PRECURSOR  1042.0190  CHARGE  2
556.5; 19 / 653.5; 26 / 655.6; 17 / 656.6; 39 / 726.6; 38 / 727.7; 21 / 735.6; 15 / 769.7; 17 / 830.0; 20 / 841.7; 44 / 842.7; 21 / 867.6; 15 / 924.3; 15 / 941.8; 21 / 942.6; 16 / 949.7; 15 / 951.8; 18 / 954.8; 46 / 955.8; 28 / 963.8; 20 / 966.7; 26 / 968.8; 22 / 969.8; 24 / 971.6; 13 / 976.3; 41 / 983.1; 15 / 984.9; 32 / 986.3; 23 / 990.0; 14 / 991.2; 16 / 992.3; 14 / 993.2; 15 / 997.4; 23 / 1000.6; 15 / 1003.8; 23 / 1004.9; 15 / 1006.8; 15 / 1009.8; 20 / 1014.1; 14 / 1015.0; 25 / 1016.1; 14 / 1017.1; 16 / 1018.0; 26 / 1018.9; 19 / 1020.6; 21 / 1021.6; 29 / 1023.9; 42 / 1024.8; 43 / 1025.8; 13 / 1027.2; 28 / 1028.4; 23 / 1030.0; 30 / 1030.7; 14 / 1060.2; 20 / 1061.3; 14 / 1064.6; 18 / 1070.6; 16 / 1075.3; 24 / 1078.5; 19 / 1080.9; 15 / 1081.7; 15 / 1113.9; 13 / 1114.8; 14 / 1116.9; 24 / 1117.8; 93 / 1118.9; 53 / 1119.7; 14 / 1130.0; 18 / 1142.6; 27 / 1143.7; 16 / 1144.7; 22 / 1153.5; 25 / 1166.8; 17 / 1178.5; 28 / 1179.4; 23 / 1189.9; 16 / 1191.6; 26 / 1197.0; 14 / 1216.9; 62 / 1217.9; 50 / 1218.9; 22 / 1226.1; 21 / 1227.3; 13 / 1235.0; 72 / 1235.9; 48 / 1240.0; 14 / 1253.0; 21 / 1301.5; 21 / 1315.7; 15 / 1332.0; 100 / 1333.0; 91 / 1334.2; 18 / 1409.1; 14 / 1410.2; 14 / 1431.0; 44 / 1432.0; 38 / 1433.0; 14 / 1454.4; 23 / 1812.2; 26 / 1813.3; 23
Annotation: 1332.0 y11, 1117.8 y9, 1333.0 y11+i, 1216.9 y10, 1118.9 y9+i, 1217.9 y10+i, 954.8 y8, 841.7 y7, 1431.0 y12, 1432.0 y12+i, 726.6 y6, 984.9 y16^2, 955.8 y8+i, 966.7 b8, 1812.2 b15, 653.5 b5, 1813.3 b15+i, 842.7 y7+i, 727.7 y6+i, 556.5 y4, 655.6 y5, 949.7 b8-17, 867.6 b7, 735.6 b6-17
Best match: DFYNLVDVYLDAVFHPR [0.99]
PTMs: none
Precursor error: +1.1 ppm
Intensity explained: 37%
Bond coverage: 11 of 16
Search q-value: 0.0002
Measured neutral mass: 2082.023 Da

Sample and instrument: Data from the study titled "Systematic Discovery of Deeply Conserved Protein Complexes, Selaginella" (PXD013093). Sample origin: Selaginella moellendorffii. Sample conditions: run type: fraction series; material: green tissue; extract: native protein extract, size exclusion chromatography; fraction: SEC fraction 23. Digested with trypsin. Data acquired on Orbitrap Fusion Lumos. The fragment scans are low resolution (about ±0.5 m/z).